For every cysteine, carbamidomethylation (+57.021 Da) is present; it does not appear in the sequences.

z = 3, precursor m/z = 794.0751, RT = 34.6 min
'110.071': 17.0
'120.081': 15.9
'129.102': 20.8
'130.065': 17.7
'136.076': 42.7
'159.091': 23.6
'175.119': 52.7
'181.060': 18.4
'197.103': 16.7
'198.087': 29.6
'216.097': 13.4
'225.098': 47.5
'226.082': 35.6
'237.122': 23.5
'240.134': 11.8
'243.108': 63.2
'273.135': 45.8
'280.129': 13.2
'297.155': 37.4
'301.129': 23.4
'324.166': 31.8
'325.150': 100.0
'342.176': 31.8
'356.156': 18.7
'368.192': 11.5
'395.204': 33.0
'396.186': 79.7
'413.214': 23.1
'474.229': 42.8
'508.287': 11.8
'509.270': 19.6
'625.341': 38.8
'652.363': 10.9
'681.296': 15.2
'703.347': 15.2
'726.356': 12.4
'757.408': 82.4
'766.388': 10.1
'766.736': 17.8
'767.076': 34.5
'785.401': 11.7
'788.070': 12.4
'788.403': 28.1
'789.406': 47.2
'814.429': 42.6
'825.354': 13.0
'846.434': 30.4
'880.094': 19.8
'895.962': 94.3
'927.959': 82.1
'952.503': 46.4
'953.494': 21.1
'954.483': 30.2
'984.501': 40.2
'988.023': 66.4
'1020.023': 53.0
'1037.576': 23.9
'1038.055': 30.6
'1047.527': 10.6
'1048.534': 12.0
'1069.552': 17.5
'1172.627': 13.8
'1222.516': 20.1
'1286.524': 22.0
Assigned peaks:
m/z 136.076: Imm-Y
m/z 175.119: y1
m/z 225.098: b2-H2O
m/z 226.082: b2-NH3
m/z 243.108: b2
m/z 324.166: b3-H2O
m/z 325.150: b3-NH3
m/z 342.176: b3
m/z 395.204: b4-H2O
m/z 396.186: b4-NH3
m/z 413.214: b4
m/z 508.287: b5-H2O
m/z 509.270: b5-NH3
m/z 703.347: y5-NH3
m/z 757.408: y14-CH4SO^2
m/z 788.070: prec-H2O^3
m/z 788.403: prec-NH3^3
m/z 789.406: y14^2
m/z 814.429: y15-CH4SO^2
m/z 846.434: y15^2
m/z 895.962: y16-CH4SO^2
m/z 927.959: y16^2
m/z 952.503: y17-CH4SO^2
m/z 984.501: y17^2
m/z 988.023: y18-CH4SO^2
m/z 1020.023: y18^2
m/z 1069.552: y19^2
Candidate peptides:
1) QNVAIYNPSM(ox)GVSVLAPYRER: 90%
PTMs: oxidation on M10
Mass error: +1.2 ppm
Intensity explained: 62%
Backbone bonds with an ion: 7 of 20
Protein: Nectin-1 (NECTIN1, Q15223)
Precursor neutral mass: 2379.203 Da
Residues whose order the peaks leave open: Q1-N2, P8-E20

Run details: The biological material was derived from Homo sapiens. Sample details: material: urine; clinical group: healthy; extract: protein fraction (ultrafiltration retentate, digested); fraction: fraction 6; method: LC-MS/MS, Q Exactive. These are HCD spectra.